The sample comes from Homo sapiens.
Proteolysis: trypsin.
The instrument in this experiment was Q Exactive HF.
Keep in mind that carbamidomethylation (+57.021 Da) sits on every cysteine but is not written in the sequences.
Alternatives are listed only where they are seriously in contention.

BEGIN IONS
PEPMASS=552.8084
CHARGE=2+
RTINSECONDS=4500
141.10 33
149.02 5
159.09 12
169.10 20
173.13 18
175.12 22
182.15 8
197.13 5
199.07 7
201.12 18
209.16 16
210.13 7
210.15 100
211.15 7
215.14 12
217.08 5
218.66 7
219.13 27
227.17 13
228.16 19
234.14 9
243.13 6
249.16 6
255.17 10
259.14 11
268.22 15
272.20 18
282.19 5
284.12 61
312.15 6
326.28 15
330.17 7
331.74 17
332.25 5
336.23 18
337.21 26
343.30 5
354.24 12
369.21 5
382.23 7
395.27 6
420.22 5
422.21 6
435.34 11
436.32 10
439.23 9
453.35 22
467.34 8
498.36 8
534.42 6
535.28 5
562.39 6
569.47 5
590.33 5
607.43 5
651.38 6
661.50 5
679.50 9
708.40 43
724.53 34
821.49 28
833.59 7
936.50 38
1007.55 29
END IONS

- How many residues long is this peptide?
  It has 10 residues.

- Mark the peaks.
  141.10: a2+, 169.10: b2+, 175.12: y1+, 259.14: y2-NH3+, 284.12: b3+, 422.21: y3-NH3+, 439.23: y3+, 535.28: b6-H2O+, 651.38: y5+, 708.40: y6+, 821.49: y7+, 936.50: y8+, 1007.55: y9+

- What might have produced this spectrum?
  PADLGVIYTR, 0.99

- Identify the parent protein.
  Saccharopine dehydrogenase-like oxidoreductase (SCCPDH, Q8NBX0), residues 158 to 167.

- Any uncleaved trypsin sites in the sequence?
  Missed sites: 0.

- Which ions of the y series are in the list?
  y1, y3, y5, y6, y7, y8 and y9.